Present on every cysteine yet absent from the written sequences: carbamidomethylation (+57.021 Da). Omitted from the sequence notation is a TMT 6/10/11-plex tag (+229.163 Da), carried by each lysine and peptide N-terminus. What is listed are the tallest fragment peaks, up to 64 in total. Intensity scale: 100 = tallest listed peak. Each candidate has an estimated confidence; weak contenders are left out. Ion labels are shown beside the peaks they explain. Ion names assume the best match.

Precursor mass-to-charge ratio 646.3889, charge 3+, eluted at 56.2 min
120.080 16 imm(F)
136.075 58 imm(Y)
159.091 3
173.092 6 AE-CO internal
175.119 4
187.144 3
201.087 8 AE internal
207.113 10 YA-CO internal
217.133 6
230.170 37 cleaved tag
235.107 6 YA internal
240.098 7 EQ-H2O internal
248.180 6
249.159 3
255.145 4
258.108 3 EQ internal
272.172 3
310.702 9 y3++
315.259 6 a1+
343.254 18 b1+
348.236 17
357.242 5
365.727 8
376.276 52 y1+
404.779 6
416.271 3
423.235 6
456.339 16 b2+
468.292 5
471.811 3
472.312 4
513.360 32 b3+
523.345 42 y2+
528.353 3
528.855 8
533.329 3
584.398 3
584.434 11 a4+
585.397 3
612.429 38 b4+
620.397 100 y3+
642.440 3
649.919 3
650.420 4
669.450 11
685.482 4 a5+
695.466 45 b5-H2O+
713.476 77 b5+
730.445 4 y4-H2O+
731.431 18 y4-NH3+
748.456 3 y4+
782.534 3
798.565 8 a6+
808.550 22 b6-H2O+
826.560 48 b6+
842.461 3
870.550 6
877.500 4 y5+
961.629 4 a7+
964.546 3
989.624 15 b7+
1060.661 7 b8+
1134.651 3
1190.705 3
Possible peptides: {"LLGVTLYAEQPFK": 0.99}
Formula: C87[13C]8H151N17[15N]2O23; Theoretical neutral mass: 1936.1439 Da; Mass error: +0.5 ppm; Bond coverage: 12 of 12; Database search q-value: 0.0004; Species: Rattus norvegicus; Observed mass: 1936.145 Da; Residues whose order the peaks leave open: none
Looks chimeric with: VSILLDFTR, 2+, precursor 646.89. Ions: y1+ 175.119, b2+ 416.271, y3+ 423.235, b4+ 642.440, b6+ 870.550, y8+ 964.546

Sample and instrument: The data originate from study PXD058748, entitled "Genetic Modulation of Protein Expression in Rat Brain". Sample: Rattus norvegicus. The sample: material: whole brain. Enzymatic digestion was performed using trypsin. Recorded with HCD fragmentation (instrument: Orbitrap Fusion).